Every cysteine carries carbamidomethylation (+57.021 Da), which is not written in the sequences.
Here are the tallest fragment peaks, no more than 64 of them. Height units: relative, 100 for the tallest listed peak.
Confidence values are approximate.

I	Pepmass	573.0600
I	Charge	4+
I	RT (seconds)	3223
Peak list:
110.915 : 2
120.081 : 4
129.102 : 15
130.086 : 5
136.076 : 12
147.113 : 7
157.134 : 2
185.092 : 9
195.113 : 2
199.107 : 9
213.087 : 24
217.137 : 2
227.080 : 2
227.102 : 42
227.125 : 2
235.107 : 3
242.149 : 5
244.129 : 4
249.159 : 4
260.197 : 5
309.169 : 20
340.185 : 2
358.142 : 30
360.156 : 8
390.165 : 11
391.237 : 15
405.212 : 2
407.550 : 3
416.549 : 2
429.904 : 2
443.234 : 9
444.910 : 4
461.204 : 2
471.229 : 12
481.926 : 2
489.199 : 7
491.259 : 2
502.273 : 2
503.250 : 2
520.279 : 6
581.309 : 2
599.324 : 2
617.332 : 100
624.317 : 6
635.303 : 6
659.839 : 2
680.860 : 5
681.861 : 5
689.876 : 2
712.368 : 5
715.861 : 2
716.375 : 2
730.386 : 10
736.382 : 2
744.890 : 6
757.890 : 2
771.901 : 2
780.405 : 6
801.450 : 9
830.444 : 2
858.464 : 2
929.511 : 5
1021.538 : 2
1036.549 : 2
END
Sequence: PDFEKLKPEYLQALPEMLK
Confidence in the match: 99%
Modifications: none
Error: -0.8 ppm
Explained intensity: 84%
Bond coverage: 13 of 18
Protein match: Glutathione S-transferase Mu 2 (GSTM2, P28161)
Species: Homo sapiens
Observed mass: 2288.211 Da
Residues the ladder does not order: P1-D2, K5-K7, P8-Y10
Marked peaks: immonium F = 120.08 | y1-H2O = 129.10 | y1-NH3 = 130.09 | immonium Y = 136.08 | y1 = 147.11 | a2 = 185.09 | internal-PE-CO = 199.11 | b2 = 213.09 | internal-PE = 227.10 | internal-LQ = 242.15 | y2 = 260.20 | y5++ = 309.17 | internal-LPE = 340.19 | internal-PEM = 358.14 | b3 = 360.16 | internal-PEY = 390.17 | y3 = 391.24 | internal-FEK = 405.21 | b10+++ = 416.55 | a4 = 461.20 | internal-LPEM = 471.23 | b4 = 489.20 | y4-H2O = 502.27 | y4-NH3 = 503.25 | y4 = 520.28 | y5-H2O = 599.32 | y5 = 617.33 | b10++ = 624.32 | b11++ = 680.86 | b6-H2O = 712.37 | y12++ = 716.38 | b12-NH3++ = 736.38 | b12++ = 744.89 | b13-NH3++ = 771.90 | b13++ = 780.41 | y7 = 801.45 | b7 = 858.46 | y8 = 929.51

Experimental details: organism=Homo sapiens. For these spectra the fragmentation method was HCD.